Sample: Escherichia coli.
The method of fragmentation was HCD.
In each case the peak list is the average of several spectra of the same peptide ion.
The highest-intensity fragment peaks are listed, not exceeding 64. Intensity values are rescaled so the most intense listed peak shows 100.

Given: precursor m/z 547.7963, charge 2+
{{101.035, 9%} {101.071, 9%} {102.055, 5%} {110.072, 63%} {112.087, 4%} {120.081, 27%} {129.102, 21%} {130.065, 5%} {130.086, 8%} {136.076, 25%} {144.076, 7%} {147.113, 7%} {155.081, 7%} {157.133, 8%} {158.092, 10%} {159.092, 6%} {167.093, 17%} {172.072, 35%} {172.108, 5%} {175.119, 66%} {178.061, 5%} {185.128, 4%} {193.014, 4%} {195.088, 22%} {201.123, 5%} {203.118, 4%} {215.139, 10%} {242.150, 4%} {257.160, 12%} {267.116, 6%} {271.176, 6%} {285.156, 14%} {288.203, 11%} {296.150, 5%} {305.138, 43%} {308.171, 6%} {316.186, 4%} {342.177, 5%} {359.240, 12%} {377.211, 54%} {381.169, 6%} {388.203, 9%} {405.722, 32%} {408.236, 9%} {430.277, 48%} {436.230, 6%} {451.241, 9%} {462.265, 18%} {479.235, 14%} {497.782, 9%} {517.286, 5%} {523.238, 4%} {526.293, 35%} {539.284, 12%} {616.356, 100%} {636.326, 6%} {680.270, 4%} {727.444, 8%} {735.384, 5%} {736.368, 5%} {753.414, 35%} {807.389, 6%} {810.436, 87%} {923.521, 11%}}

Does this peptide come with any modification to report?
Yep: carbamylation on the N-terminus.

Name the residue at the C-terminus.
R = arginine.

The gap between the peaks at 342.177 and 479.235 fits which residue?
The two peaks differ by 137.058; this matches histidine (H), residue mass 137.059.

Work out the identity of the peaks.
y5 at 616.36 | y7 at 810.44 | y1 at 175.12 | H immonium at 110.07 | y6^2+ at 377.21 | y4 at 430.28 | y6 at 753.41 | b2 at 172.07 | y7^2+ at 405.72 | internal GH at 195.09 | y8^2+ at 462.27 | internal GH-CO at 167.09 | b5 at 479.24 | b3 at 285.16 | y3 at 359.24 | p-NH3^2+ at 539.28 | a3 at 257.16 | y2 at 288.20 | y8 at 923.52 | y1-NH3 at 158.09 | a5 at 451.24 | y9^2+ at 497.78 | b1 at 101.04 | internal AL-CO at 157.13 | a2 at 144.08 | y2-NH3 at 271.18 | W immonium at 159.09 | internal GHW at 381.17 | b8 at 807.39 | internal LGH at 308.17 | b4 at 342.18 | internal AL at 185.13 | internal ALG at 242.15 | R-NH3 immonium at 112.09

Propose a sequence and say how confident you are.
(+43.01)-GALGHWAAIR, firm